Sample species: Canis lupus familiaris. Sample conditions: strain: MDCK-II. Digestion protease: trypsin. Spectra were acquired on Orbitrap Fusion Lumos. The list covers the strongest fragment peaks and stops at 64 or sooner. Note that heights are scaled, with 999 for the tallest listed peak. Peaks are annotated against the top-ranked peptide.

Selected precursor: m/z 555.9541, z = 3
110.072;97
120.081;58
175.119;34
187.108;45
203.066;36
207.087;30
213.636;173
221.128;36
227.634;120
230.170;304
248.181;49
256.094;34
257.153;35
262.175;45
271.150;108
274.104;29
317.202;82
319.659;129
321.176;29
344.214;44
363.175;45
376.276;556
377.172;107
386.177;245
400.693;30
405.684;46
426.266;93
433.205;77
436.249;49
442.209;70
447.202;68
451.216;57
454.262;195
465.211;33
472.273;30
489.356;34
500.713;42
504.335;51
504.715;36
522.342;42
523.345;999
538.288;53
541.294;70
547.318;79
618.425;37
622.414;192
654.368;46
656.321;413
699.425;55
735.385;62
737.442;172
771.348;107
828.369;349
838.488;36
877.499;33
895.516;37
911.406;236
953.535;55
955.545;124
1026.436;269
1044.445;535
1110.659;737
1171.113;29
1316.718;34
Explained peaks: Imm-H 110.072 | Imm-F 120.081 | SD internal 203.066 | b2++ 227.634 | whole tag 230.170 | N[Deamidated]GT-H2O internal 256.094 | y2++ 262.175 | b3++ 271.150 | N[Deamidated]GT internal 274.104 | b1 317.202 | b4-H2O++ 319.659 | y1 376.276 | b5-H2O++ 377.172 | b5++ 386.177 | b6-H2O++ 405.684 | a2 426.266 | b2-H2O 436.249 | b2 454.262 | b7++ 465.211 | y2 523.345 | b3 541.294 | y3 622.414 | b4 656.321 | y4 737.442 | b5 771.348 | b6 828.369 | y5 838.488 | y6-H2O 877.499 | y6 895.516 | b7-H2O 911.406 | b8-H2O 1026.436 | b8 1044.445
Leading candidate: [TMT6plex]-SHSDN[Deamidated]GTDVFK[TMT6plex]
Conf.: near certain
Molecular formula: C66[13C]8H114N16[15N]2O25
Theoretical neutral mass: 1664.8412 Da
Precursor error: -0.4 ppm
Intensity explained: 71%
Cleavages seen: 10 of 10
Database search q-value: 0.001
Residues whose order the peaks leave open: none